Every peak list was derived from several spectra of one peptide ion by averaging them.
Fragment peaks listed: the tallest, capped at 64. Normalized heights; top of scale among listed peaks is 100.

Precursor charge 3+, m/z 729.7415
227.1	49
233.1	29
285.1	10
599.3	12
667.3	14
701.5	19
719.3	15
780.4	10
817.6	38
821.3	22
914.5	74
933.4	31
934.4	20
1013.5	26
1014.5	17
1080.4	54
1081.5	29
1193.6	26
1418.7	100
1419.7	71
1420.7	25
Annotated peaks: 719.3 -> y5 | 817.6 -> y13++ | 933.4 -> y7 | 934.4 -> y7 M+1 | 1080.4 -> y8 | 1081.5 -> y8 M+1 | 1193.6 -> y9 | 1418.7 -> y11 | 1419.7 -> y11 M+1
Top candidate: DVLLLSKPQIFITDYFFK (prob. 90%)
Modifications: none
Elemental formula: C108H163N21O27
Theoretical neutral mass: 2186.2027 Da
Matched intensity: 55%
Order taken from the database: D1-L5, S6-K7, P8-Q9, I12-T13, D14-K18

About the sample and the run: Organism(s): Zea mays. Ions fragmented via HCD. Fragment m/z values are accurate only to about 0.5.